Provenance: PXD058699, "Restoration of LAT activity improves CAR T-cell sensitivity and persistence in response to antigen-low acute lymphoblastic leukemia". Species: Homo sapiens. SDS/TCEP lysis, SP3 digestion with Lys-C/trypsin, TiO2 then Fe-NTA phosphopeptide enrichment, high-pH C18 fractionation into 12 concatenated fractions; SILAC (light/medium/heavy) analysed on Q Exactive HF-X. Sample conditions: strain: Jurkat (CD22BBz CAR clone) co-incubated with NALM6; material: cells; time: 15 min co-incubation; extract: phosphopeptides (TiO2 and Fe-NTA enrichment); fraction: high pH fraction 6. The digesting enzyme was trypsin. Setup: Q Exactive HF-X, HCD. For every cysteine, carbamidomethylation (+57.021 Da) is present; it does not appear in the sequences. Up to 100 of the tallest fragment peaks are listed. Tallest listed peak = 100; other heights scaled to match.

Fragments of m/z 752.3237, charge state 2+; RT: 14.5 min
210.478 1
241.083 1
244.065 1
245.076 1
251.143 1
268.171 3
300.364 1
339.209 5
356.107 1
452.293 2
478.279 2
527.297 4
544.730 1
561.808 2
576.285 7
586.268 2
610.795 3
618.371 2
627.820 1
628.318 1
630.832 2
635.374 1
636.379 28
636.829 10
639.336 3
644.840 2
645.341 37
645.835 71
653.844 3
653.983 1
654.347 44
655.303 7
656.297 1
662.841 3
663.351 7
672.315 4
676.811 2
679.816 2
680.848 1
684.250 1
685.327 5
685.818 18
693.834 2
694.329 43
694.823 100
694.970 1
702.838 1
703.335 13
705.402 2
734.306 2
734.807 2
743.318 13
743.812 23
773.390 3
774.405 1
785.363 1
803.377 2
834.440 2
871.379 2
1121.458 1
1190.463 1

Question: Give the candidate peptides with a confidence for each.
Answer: QGS(ph)GR(+6)ES(ph)PSLASR(+6)
Conf.: 98%

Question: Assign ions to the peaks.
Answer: 268.17 -> y2, 339.21 -> y3, 452.29 -> y4, 636.38 -> y6, 803.38 -> y7, 576.29 -> y10 2+, 251.14 -> y2-NH3, 618.37 -> y6-H2O, 705.40 -> y7-H3PO4, 785.36 -> y7-H2O, 834.44 -> y8-H3PO4, 527.30 -> y10-H3PO4 2+, 610.80 -> y11-H3PO4 2+, 684.25 -> b6-NH3, 703.34 -> prec-H3PO4 2+, 743.32 -> prec-H2O 2+, 743.81 -> prec-NH3 2+